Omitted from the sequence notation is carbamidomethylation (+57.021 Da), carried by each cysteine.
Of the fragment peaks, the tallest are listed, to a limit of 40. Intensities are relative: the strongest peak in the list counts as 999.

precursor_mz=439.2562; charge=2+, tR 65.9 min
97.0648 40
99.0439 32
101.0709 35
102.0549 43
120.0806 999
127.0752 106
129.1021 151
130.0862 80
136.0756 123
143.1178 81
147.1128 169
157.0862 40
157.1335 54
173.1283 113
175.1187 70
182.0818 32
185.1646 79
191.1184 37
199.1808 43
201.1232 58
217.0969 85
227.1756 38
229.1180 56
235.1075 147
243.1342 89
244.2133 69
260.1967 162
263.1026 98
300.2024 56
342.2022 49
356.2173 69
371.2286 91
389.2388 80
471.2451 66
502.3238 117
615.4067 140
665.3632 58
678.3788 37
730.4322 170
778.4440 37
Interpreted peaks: y(1) +K = 147.1128; y(2) +I = 260.1967; y(3) +E = 389.2388; y(4) +I = 502.3238; y(5) +I = 615.4067; y(6) +D = 730.4322; b(2) +FD = 263.1026; y(1)-H2O = 129.1021; y(1)-NH3 = 130.0862; y(3)-H2O = 371.2286; a(2) = 235.1075; II-CO internal = 199.1808; DI-CO internal = 201.1232; II internal = 227.1756; DI internal = 229.1180; IE internal = 243.1342; DII internal = 342.2022; IIE internal = 356.2173; DIIE internal = 471.2451; imm. E = 102.0549; imm. F = 120.0806
Shortlist:
1. FDIIEIK	0.80
2. FDLLEIK	0.15
These differ only by I and L, which have the same mass.
Measured neutral mass: 876.498 Da

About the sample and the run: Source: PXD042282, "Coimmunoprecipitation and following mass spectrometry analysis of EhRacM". Material from Entamoeba histolytica HM-1:IMSS was analysed. Experimental condition: strain: HM-1:IMSS; material: trophozoites; genotype: HA-EhRacM overexpression; treatment: DSP crosslinking; medium: BIS medium; extract: anti-HA co-immunoprecipitation eluate. The digestion used trypsin. Source instrument: Orbitrap Fusion Lumos.